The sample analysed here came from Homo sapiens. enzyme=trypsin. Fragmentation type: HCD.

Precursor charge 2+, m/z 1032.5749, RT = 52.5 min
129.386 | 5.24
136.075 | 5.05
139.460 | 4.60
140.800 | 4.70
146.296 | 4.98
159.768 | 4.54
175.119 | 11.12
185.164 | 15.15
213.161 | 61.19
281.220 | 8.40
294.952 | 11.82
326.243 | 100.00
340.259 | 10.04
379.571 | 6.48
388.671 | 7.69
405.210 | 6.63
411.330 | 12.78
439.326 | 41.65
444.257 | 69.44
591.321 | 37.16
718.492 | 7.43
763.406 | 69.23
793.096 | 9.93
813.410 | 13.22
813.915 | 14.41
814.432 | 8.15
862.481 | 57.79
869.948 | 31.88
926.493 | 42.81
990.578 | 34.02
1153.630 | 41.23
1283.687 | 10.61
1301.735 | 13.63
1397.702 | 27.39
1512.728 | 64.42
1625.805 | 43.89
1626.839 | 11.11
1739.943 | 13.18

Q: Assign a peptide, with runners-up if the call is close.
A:
- VLLLIDDEYKVTAFPATR - 99%

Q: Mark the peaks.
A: {"136.075": "Y immonium", "175.119": "y1", "185.164": "a2", "213.161": "b2", "326.243": "b3", "340.259": "LLL internal", "411.330": "a4", "439.326": "b4", "444.257": "y4", "591.321": "y5", "763.406": "y7", "813.410": "y14^2", "813.915": "y14^2 M+1", "862.481": "y8", "869.948": "y15^2", "926.493": "y16^2", "990.578": "y9", "1153.630": "y10", "1301.735": "b11", "1397.702": "y12", "1512.728": "y13", "1625.805": "y14"}